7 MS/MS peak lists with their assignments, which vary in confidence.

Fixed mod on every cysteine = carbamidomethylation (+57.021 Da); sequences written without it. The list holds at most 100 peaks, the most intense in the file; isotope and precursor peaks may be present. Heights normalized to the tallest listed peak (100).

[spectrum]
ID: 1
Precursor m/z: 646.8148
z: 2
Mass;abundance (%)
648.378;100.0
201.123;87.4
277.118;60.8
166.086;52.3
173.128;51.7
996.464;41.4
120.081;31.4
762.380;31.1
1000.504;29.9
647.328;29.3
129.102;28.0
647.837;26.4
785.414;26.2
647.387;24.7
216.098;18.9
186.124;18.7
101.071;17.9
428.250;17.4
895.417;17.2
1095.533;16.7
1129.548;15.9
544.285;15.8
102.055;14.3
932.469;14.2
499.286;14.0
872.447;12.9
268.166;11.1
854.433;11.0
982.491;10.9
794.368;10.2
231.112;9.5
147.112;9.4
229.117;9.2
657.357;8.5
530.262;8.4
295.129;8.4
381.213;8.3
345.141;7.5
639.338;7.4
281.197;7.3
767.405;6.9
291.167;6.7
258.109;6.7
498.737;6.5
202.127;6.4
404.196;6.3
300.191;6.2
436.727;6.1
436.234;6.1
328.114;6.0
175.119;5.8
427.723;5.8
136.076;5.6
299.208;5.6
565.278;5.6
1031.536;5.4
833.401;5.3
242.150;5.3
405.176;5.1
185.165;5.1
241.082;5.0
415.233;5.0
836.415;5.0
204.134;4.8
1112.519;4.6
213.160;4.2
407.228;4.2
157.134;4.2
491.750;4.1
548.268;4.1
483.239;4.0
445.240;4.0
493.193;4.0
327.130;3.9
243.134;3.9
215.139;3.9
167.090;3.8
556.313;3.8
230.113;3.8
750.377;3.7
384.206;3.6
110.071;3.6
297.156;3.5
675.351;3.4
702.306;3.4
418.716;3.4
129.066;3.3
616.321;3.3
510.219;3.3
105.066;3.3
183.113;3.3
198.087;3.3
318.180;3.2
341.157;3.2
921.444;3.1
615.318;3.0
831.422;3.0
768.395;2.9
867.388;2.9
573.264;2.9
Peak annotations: -
Likeliest peptide: unassigned

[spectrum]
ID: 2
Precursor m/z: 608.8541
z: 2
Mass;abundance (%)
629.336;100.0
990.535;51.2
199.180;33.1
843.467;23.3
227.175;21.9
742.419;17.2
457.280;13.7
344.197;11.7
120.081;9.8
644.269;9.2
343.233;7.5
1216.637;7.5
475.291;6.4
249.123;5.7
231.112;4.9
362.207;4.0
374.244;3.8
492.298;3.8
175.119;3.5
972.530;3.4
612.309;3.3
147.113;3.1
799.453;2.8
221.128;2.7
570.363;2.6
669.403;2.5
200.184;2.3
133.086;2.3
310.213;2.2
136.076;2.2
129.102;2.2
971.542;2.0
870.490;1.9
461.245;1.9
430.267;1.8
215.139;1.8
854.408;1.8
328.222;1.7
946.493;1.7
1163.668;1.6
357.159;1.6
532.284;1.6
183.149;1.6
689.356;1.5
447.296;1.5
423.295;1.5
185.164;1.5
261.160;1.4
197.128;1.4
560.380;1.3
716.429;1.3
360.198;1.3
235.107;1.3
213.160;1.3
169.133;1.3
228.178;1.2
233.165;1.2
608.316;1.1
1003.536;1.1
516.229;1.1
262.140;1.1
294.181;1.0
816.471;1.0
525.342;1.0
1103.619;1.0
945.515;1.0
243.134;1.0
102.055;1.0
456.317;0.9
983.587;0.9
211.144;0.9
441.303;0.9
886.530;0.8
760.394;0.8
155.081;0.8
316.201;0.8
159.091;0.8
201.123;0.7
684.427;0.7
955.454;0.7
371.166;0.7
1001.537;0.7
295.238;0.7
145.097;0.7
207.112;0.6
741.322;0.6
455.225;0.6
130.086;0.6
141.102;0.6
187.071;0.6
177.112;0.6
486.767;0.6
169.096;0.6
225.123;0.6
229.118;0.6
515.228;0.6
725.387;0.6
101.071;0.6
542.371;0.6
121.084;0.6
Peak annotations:
175.119 → y1
360.198 → y3
461.245 → y4
532.284 → y5
629.336 → y6
742.419 → y7
843.467 → y8
990.535 → y9
1103.619 → y10
227.175 → b2
374.244 → b3
475.291 → b4
612.309 → y6-NH3
725.387 → y7-NH3
972.530 → y9-H2O
486.767 → y9-H2O^2
457.280 → b4-H2O
570.363 → b5-H2O
199.180 → a2
447.296 → a4
141.102 → int(PA-CO)
169.096 → int(PA)
183.149 → int(LP-CO)
197.128 → int(TL-H2O)
211.144 → int(LP)
215.139 → int(TL)
221.128 → int(FT-CO)
231.112 → int(FT-H2O)
233.165 → int(IF-CO)
249.123 → int(FT)
261.160 → int(IF)
344.197 → int(IFT-H2O)
362.207 → int(IFT)
455.225 → int(PATGQ)
101.071 → immonium Q
120.081 → immonium F
121.084 → immonium F 13C
200.184 → a2 13C
228.178 → b2 13C
Likeliest peptide: LIFTLPATGQR (prob. 0.98)
Error: -3.2 ppm; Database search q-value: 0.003

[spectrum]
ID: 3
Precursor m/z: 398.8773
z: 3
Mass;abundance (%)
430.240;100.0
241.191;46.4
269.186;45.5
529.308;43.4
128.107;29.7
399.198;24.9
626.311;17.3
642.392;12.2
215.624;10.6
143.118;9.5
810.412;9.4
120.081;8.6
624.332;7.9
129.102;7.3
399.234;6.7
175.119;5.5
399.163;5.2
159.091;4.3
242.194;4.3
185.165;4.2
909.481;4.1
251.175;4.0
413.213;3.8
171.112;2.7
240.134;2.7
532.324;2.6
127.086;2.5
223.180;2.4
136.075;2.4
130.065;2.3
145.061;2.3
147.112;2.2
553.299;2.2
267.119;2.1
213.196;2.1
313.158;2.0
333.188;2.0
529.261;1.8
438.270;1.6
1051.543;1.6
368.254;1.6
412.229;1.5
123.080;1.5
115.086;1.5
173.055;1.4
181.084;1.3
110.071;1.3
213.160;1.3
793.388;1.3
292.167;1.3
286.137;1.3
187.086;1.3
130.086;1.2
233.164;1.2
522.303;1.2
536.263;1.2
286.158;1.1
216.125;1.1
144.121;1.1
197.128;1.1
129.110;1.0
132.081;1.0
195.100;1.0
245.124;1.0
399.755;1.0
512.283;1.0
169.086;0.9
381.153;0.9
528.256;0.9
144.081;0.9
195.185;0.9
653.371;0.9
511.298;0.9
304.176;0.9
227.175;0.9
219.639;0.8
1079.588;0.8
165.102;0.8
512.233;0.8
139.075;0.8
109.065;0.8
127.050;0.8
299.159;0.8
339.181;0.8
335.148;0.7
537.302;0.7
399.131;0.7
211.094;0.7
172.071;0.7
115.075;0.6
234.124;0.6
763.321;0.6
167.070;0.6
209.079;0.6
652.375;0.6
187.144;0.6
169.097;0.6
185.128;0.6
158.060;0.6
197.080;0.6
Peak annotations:
147.112 → y1
438.270 → y3
219.639 → y3^2
553.299 → y4
624.332 → y5
810.412 → y6
909.481 → y7
1079.588 → y9
173.055 → b2
286.137 → b3
129.102 → y1-H2O
130.086 → y1-NH3
793.388 → y6-NH3
145.061 → a2
136.075 → immonium Y
159.091 → immonium W
Likeliest peptide: DGIVWADYKK (prob. 0.90)
Error: +1.7 ppm; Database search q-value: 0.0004

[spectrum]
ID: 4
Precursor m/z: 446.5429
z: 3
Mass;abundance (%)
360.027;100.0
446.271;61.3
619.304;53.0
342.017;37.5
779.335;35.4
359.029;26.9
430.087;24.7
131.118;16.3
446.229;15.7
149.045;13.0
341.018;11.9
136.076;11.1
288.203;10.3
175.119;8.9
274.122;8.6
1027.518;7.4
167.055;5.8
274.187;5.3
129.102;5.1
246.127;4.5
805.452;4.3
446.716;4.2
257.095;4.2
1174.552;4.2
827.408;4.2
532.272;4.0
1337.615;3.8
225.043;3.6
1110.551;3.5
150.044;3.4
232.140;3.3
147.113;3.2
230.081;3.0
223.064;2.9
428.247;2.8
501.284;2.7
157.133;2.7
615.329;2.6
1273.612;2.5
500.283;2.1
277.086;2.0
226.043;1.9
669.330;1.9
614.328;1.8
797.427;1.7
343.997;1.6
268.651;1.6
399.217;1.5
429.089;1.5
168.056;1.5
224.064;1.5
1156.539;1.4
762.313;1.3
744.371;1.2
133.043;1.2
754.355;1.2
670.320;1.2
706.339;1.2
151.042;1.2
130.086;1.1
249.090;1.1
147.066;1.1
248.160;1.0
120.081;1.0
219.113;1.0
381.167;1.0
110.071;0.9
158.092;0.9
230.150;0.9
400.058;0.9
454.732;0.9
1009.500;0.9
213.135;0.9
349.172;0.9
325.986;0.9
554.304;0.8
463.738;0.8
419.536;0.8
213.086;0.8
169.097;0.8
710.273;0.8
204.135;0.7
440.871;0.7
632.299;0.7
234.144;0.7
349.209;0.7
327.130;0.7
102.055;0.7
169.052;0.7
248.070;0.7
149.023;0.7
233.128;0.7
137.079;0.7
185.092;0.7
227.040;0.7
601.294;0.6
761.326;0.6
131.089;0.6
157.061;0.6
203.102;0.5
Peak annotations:
175.119 → y1
288.203 → y2
213.135 → y3^2
554.304 → y4
669.330 → y5
797.427 → y6
399.217 → y6^2
463.738 → y7^2
1027.518 → y8
1174.552 → y9
158.092 → y1-NH3
268.651 → y4-H2O^2
454.732 → y7-H2O^2
1009.500 → y8-H2O
1110.551 → y9-CH4SO
1156.539 → y9-H2O
440.871 → precursor-NH3^3
1337.615 → precursor
102.055 → immonium E
110.071 → immonium H
136.076 → immonium Y
137.079 → immonium Y 13C
Likeliest peptide: YM[+15.9949]TEKDEHIR (prob. 0.90)
Error: -1.0 ppm; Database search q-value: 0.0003

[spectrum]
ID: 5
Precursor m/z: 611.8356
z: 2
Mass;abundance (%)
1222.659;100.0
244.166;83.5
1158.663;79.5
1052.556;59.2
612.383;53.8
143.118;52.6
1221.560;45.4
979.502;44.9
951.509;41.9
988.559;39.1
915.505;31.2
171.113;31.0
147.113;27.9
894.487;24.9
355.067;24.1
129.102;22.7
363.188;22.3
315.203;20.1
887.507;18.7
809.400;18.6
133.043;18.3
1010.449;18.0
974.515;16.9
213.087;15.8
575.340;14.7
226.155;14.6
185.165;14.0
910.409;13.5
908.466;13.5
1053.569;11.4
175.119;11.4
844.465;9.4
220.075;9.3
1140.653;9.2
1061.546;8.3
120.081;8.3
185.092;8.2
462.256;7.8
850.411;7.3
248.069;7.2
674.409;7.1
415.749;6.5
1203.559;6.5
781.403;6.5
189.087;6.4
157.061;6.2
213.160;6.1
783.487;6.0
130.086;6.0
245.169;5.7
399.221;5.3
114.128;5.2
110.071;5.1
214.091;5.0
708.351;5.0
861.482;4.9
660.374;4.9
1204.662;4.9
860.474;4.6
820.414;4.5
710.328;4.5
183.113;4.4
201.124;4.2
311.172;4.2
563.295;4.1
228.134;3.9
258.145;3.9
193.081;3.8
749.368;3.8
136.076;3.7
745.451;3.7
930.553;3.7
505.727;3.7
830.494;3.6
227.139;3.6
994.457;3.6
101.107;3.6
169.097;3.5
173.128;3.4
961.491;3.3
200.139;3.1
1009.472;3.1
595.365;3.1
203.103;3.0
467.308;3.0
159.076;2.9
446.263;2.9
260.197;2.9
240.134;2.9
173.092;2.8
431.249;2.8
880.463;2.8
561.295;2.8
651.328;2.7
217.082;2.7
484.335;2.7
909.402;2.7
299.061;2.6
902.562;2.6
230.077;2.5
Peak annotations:
147.113 → y1
244.166 → y2
315.203 → y3
660.374 → y6
399.221 → y7^2
894.487 → y8
951.509 → y9
1052.556 → y10
171.113 → b2
563.295 → b6
710.328 → b7
809.400 → b8
908.466 → b9
979.502 → b10
129.102 → y1-H2O
130.086 → y1-NH3
226.155 → y2-H2O
227.139 → y2-NH3
830.494 → y8-CH4SO
887.507 → y9-CH4SO
988.559 → y10-CH4SO
311.172 → b4-H2O
844.465 → b9-CH4SO
915.505 → b10-CH4SO
961.491 → b10-H2O
143.118 → a2
781.403 → a8
1222.659 → precursor
651.328 → int(PHM[+15.9949]VVA)
101.107 → immonium K
110.071 → immonium H
245.169 → y2 13C
Likeliest peptide: GITGPHM[+15.9949]VVAPK (prob. 0.99)
Error: +2.2 ppm; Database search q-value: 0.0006

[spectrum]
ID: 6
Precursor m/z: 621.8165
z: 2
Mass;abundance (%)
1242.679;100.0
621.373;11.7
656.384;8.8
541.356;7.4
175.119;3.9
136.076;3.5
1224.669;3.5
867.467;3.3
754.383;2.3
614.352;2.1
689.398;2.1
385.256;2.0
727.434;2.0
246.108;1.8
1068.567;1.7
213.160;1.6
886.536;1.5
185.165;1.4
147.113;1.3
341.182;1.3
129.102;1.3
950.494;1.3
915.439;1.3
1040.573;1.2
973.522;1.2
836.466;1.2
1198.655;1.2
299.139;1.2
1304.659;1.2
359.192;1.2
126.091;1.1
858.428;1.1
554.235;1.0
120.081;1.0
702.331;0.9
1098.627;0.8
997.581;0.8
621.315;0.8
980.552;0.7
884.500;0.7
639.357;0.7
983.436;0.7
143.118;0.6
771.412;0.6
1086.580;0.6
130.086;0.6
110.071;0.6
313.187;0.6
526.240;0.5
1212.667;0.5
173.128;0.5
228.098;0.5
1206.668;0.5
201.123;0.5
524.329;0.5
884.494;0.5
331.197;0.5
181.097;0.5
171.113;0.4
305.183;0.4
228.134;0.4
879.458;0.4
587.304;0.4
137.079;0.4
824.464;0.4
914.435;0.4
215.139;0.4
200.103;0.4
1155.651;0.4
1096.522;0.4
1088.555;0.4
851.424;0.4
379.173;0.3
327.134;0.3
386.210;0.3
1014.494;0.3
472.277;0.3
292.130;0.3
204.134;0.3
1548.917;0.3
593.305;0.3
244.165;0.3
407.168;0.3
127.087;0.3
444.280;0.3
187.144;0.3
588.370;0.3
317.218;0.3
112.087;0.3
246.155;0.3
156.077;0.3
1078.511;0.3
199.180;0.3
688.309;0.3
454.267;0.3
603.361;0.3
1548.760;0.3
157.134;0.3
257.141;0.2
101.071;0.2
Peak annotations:
147.113 → y1
317.218 → y3
689.398 → y6
836.466 → y7
973.522 → y8
1088.555 → y9
593.305 → y10^2
407.168 → b4
554.235 → b5
983.436 → b9
1096.522 → b10
129.102 → y1-H2O
130.086 → y1-NH3
1078.511 → b10-H2O
127.087 → a2
379.173 → a4
526.240 → a5
101.071 → immonium Q
110.071 → immonium H
120.081 → immonium F
Likeliest peptide: GPDHFPFQGIK (prob. 0.90)
Error: -0.7 ppm; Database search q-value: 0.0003

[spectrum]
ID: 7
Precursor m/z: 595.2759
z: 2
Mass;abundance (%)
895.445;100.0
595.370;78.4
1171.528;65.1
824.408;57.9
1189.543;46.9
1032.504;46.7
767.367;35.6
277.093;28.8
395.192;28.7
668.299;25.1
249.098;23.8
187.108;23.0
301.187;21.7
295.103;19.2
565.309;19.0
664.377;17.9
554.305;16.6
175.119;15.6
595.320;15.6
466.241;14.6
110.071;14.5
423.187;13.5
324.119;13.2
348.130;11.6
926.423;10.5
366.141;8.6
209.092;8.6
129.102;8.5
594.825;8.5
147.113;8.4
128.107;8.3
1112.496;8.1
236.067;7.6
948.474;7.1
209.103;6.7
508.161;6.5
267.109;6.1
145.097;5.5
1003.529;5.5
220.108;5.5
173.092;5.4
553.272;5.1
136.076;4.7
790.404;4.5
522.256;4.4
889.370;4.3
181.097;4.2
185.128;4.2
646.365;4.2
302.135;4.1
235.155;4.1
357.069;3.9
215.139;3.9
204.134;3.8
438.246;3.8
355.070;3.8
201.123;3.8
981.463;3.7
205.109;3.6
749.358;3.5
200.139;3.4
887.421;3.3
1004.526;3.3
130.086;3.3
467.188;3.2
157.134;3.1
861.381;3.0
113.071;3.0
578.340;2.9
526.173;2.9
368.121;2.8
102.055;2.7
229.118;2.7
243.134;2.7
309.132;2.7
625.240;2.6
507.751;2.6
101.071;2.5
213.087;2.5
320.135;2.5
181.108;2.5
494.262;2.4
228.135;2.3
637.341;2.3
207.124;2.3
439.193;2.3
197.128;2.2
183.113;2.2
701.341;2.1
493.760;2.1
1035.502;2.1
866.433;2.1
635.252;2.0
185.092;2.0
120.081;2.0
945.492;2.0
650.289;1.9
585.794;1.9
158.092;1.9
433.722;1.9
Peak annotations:
147.113 → y1
204.134 → y2
301.187 → y3
438.246 → y4
553.272 → y5
668.299 → y6
767.367 → y7
866.433 → y8
433.722 → y8^2
981.463 → y9
209.092 → b2
324.119 → b3
423.187 → b4
522.256 → b5
889.370 → b8
129.102 → y1-H2O
130.086 → y1-NH3
187.108 → y2-NH3
650.289 → y6-H2O
749.358 → y7-H2O
181.097 → a2
395.192 → a4
494.262 → a5
1189.543 → precursor
368.121 → int(DDH)
467.188 → int(VDDH)
101.071 → immonium Q
110.071 → immonium H
Likeliest peptide: [-17.0265]-QPDVVDDHPGK (prob. 0.99)
Error: -3.3 ppm; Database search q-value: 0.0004; Source protein: Uncharacterized protein LOC107774496 isoform X1 (LOC107774496, A0AC58TXY5)

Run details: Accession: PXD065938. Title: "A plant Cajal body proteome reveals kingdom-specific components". Taxonomy: Nicotiana benthamiana. The enzyme used for digestion was trypsin. Fragments with a clear isotope pattern were recalculated as singly charged ions.